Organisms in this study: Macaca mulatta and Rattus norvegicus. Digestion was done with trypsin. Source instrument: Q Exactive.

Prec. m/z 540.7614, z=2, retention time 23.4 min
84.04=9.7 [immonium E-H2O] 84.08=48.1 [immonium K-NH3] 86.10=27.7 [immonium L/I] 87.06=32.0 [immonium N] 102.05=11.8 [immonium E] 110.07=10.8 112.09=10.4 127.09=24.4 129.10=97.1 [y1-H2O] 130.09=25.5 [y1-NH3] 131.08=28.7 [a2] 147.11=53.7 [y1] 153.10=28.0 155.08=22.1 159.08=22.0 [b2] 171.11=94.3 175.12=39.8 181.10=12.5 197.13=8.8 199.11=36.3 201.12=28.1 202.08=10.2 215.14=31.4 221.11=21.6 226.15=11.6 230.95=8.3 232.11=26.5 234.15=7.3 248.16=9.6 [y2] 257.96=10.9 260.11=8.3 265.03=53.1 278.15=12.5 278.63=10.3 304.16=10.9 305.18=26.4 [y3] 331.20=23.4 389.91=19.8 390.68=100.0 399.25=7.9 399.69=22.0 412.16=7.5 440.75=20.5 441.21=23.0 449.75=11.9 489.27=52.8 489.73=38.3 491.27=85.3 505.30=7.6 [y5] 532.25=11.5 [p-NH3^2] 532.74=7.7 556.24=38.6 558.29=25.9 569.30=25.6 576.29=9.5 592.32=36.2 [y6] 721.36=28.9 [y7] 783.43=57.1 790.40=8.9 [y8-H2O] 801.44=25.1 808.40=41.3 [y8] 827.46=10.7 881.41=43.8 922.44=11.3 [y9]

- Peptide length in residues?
  11 residues.

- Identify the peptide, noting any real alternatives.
  ASNSESSLGTK
Confidence: 0.99

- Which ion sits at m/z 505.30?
  Identity of m/z 505.30: y5 - the last 5 residues (SLGTK), charge 1+.